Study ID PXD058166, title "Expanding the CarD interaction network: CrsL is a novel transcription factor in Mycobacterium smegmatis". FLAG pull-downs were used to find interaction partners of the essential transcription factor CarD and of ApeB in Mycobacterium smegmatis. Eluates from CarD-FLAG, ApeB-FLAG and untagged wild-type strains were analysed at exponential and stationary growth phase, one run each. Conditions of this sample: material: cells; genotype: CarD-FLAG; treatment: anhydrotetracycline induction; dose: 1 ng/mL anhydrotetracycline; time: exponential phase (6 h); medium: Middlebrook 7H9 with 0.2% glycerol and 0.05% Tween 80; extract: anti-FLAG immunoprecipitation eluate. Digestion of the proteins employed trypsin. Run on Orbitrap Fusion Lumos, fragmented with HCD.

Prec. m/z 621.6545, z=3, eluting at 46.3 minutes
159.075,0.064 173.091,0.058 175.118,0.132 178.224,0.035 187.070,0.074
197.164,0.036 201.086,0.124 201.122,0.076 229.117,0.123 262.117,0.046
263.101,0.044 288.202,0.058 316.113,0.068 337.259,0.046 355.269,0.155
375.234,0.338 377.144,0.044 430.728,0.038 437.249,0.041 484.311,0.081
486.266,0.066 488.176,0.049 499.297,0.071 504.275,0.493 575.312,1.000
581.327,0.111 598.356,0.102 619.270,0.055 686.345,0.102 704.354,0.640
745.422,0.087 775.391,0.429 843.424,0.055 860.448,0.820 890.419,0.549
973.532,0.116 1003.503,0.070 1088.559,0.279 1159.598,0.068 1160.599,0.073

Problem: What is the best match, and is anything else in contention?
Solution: KLIENFDIDAEAESLR 0.99

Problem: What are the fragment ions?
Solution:
159.08 internal-DA-28
173.09 internal-AE-28
175.12 y1
187.07 internal-DA
201.09 internal-AE
201.12 internal-SL
229.12 internal-DI
262.12 internal-NF
263.10 internal-FD
288.20 y2
316.11 internal-DAE
337.26 b3-18
355.27 b3
375.23 y3
377.14 internal-NFD
430.73 b7^2+
484.31 b4
486.27 y4-18
504.28 y4
575.31 y5
581.33 b5-17
598.36 b5
686.35 y6-18
704.35 y6
745.42 b6
775.39 y7
843.42 b7-17
860.45 b7
890.42 y8
973.53 b8
1003.50 y9
1088.56 b9
1159.60 b10
1160.60 b10 isotope